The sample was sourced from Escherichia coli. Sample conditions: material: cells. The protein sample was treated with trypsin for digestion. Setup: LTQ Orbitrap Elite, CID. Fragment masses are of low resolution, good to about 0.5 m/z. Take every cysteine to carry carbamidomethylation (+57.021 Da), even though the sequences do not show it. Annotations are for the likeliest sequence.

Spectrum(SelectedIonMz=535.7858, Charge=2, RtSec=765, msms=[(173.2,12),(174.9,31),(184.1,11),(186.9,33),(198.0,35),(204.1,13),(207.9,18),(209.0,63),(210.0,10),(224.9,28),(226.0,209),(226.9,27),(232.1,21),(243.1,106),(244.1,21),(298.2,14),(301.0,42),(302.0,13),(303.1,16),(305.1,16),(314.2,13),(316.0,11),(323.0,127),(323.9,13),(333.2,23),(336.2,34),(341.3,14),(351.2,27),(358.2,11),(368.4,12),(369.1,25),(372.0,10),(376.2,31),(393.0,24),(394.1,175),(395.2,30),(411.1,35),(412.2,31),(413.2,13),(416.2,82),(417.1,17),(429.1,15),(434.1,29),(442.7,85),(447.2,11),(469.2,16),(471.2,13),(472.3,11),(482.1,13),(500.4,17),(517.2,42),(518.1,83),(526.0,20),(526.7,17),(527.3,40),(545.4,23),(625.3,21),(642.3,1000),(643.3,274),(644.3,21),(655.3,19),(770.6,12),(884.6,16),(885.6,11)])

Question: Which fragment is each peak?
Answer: 174.9 (y1) | 416.2 (y3) | 642.3 (y5) | 442.7 (y7++) | 186.9 (b2) | 301.0 (b3) | 625.3 (y5-NH3) | 411.1 (b4-H2O) | 417.1 (y3 13C) | 643.3 (y5 13C)

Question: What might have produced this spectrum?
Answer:
1. ADNKPELQR (0.99)